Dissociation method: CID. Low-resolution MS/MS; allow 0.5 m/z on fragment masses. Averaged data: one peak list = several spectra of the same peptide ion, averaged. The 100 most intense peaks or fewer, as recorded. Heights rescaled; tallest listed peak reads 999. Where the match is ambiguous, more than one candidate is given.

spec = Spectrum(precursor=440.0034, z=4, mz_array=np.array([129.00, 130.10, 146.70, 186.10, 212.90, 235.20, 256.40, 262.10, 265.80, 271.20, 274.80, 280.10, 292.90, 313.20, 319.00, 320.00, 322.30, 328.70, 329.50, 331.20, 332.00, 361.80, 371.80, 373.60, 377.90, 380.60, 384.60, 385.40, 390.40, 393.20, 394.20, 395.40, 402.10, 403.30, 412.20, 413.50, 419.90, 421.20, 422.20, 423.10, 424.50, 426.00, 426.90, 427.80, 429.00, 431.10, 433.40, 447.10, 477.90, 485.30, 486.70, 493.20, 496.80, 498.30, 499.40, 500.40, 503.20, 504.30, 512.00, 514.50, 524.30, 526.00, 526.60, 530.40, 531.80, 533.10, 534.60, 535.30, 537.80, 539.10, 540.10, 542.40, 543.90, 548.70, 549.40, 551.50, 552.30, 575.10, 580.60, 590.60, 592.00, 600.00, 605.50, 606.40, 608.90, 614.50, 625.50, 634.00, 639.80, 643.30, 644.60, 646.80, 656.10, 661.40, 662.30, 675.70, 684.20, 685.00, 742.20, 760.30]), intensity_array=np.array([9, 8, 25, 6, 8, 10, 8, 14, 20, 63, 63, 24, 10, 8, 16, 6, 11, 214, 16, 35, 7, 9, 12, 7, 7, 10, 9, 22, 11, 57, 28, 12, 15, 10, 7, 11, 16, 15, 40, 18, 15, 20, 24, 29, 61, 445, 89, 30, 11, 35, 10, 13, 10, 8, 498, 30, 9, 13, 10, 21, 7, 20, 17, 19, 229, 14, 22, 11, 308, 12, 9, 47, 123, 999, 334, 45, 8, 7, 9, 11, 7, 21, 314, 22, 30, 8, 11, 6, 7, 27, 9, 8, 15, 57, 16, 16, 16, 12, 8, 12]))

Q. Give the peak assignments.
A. 271.20 = b4++, 274.80 = y5++, 328.70 = b5++, 393.20 = b6++, 499.40 = b8++, 531.80 = b14-H2O+++, 537.80 = b14+++, 548.70 = b9++ or y14+++, 551.50 = y10++, 605.50 = b10++, 608.90 = y11++, 643.30 = y6-H2O, 661.40 = y6, 662.30 = y6 isotope

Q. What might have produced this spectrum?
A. IRRDDEVIVLTGKDK
Chance of being right: 99%

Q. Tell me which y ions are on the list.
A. y5, y6, y10 and y11.

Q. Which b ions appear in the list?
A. b4, b5, b6, b8, b10 and b14.

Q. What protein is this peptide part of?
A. Large ribosomal subunit protein uL24 (rplX, P60624), residues 5 to 19.

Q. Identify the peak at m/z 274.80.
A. The ion observed at m/z 274.80 is y5++. It represents the last 5 residues (TGKDK), charge 2+.